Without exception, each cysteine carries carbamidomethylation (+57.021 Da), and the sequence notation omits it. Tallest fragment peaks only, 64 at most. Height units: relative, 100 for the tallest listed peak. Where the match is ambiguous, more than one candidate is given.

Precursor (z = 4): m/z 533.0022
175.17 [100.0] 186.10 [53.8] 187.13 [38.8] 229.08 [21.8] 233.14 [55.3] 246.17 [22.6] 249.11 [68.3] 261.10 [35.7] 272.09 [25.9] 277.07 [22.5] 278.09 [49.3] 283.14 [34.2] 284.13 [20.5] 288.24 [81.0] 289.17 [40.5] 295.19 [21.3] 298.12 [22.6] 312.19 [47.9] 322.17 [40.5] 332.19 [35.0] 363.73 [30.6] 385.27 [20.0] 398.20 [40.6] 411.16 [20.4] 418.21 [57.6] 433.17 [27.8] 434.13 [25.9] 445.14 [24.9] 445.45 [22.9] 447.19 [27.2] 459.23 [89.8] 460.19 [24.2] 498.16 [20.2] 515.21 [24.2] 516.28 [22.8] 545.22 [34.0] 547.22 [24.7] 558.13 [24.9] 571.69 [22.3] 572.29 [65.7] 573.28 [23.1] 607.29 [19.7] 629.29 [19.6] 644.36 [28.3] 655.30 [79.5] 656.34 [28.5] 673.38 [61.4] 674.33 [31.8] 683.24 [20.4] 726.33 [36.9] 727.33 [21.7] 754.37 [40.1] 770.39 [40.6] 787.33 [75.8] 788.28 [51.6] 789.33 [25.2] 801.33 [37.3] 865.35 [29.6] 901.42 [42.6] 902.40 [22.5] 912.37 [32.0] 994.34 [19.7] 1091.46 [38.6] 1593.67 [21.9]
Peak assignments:
175.17 y1+
288.24 b2+
332.19 y8+++
433.17 y7++ or y3-NH3+
459.23 y11+++
498.16 y8++
571.69 y9++
655.30 b5+
656.34 b5+ M+1
754.37 b6+
865.35 y7+
994.34 y8+
Call: TWRPNVAYFEGDNEM(ox)KR, highly likely
Modified residues: oxidation on M15
Chemical formula: C93H137N27O29S
Mass error: +0.0 ppm
Intensity explained: 25%
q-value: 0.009
From protein: Aspartate 1-decarboxylase (panD, P0A792)
Taxon: Escherichia coli
Precursor neutral mass: 2127.980 Da
Order taken from the database: T1-W2, R3-N5, A7-Y8, G11-K16

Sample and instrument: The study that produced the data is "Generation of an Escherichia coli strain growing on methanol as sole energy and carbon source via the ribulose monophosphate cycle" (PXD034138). Source organism: Escherichia coli. The sample: material: cells. Protease used: trypsin. Acquired on Orbitrap Fusion Lumos. Fragment masses are of low resolution, good to about 0.5 m/z.